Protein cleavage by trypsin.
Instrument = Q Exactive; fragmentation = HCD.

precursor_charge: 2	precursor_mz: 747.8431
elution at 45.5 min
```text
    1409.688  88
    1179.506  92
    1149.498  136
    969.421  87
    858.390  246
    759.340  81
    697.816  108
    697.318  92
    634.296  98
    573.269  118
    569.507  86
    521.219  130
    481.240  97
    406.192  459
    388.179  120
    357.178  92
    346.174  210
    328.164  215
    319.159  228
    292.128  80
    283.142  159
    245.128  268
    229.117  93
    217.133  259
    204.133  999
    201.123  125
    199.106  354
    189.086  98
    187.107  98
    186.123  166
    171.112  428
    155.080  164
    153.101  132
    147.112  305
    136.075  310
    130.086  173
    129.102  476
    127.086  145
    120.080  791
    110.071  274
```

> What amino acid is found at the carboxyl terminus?
It is lysine (K).

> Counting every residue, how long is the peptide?
Length: 13 residues.

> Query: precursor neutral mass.
The neutral mass is 1493.672 Da, from (m/z − 1.00728) × 2.

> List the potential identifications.
TPFYQSHIDSN(deam)GK
Match confidence: 0.99
Next best: none in contention

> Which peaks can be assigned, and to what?
y1+ = 147.112; y2+ = 204.133; y3+ = 319.159; y4+ = 406.192; y5+ = 521.219; y6+ = 634.296; y8+ = 858.390; y12++ = 697.318; b2+ = 199.106; b3+ = 346.174; y1-H2O+ = 129.102; y1-NH3+ = 130.086; y2-H2O+ = 186.123; y2-NH3+ = 187.107; y4-H2O+ = 388.179; y9-NH3+ = 969.421; b3-H2O+ = 328.164; a2+ = 171.112; internal ID-CO = 201.123; internal PF-CO = 217.133; internal ID = 229.117; internal PF = 245.128; internal YQ = 292.128; immonium H = 110.071; immonium F = 120.080; immonium Y = 136.075; y12++ 13C = 697.816

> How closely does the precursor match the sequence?
The expected m/z is 747.8466, making the error -4.7 ppm.